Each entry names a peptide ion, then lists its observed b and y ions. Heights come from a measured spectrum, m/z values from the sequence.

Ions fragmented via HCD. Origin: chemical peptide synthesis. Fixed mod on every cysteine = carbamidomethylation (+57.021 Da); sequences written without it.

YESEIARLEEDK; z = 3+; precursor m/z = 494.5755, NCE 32
147.113|23 <y1>
262.140|33 <y2>
293.113|19 <b2>
391.182|6 <y3>
430.727|5 <y7 2+>
487.269|17 <y8 2+>
520.225|2 <y4>
551.791|9 <y9 2+>
595.307|100 <y10 2+>
633.309|3 <y5>
659.828|34 <y11 2+>
789.410|2 <y6>
860.447|8 <y7>
973.531|6 <y8>

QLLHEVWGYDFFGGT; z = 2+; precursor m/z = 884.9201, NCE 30
120.066|19 <y1>
177.087|28 <y2>
234.108|7 <y3>
242.150|12 <b2>
355.234|11 <b3>
381.177|49 <y4>
453.745|5 <b7 2+>
482.256|11 <b8 2+>
492.293|21 <b4>
528.245|9 <y5>
563.788|9 <b9 2+>
643.272|2 <y6>
694.835|5 <b11 2+>
720.404|100 <b6>
906.483|56 <b7>
963.505|40 <b8>
1049.436|5 <y9>
1126.568|25 <b9>
1241.595|74 <b10>
1388.663|40 <b11>
1535.732|7 <b12>

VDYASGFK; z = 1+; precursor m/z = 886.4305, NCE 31
147.113|26 <y1>
215.103|9 <b2>
294.181|28 <y2>
351.203|67 <y3>
378.166|33 <b3>
438.235|100 <y4>
449.203|16 <b4>
509.272|41 <y5>
536.235|4 <b5>
593.257|14 <b6>
672.335|81 <y6>
740.325|4 <b7>
787.362|18 <y7>

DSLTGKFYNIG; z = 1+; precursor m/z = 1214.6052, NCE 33
316.150|26 <b3>
417.198|49 <b4>
474.219|19 <b5>
602.314|26 <b6>
741.393|18 <y6>
749.383|100 <b7>
798.414|17 <y7>
899.462|9 <y8>
912.446|51 <b8>
1026.489|22 <b9>
1139.573|17 <b10>

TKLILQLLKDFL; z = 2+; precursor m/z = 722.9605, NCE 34
132.102|31 <y1>
230.150|100 <b2>
279.170|24 <y2>
343.234|86 <b3>
456.318|50 <b4>
522.292|71 <y4>
569.402|14 <b5>
583.879|17 <b10 2+>
635.376|40 <y5>
697.461|14 <b6>
748.460|19 <y6>
810.545|12 <b7>
876.519|12 <y7>
923.629|10 <b8>
989.603|21 <y8>
1102.687|14 <y9>
1166.751|7 <b10>
1215.771|14 <y10>

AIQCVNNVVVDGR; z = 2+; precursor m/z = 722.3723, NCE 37
175.119|8 <y1>
185.128|17 <b2>
232.140|100 <y2>
313.187|16 <b3>
347.167|20 <y3>
446.236|22 <y4>
473.218|4 <b4>
545.304|37 <y5>
644.373|14 <y6>
686.329|1 <b6>
758.416|16 <y7>
872.458|45 <y8>
971.527|26 <y9>
1131.557|33 <y10>
1259.616|9 <y11>